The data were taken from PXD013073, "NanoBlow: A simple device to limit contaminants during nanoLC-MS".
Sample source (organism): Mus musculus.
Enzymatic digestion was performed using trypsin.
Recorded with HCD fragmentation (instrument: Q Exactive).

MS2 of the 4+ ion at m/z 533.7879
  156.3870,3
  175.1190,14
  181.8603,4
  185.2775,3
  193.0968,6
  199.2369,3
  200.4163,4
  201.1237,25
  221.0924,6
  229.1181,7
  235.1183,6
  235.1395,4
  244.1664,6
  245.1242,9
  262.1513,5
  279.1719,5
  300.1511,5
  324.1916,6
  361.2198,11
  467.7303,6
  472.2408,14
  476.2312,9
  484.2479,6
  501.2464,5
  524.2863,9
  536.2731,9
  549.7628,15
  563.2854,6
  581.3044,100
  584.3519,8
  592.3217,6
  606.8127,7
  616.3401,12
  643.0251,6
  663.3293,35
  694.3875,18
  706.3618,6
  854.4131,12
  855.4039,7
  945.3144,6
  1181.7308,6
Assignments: y1 = 175.1190 | y2 = 262.1513 | y3 = 361.2198 | y4 = 524.2863 | y5 = 581.3044 | y6 = 694.3875 | b2 = 229.1181 | b4 = 472.2408 | b9(2+) = 476.2312 | b10(2+) = 549.7628 | b12(2+) = 663.3293 | y2-NH3 = 245.1242 | a2 = 201.1237 | internal GY-CO = 193.0968 | internal GY = 221.0924 | internal PH = 235.1183
Peptide call: DLKDPHSSAFLNLIGYVSR [high]
Modified residues: none
Elemental formula: C96H150N26O29
Explained intensity: 65%
Bonds covered: 11 of 18
Species: Mus musculus
Stretches of unproven order: D1-L2, K3-D4, P5-A9, L11-N12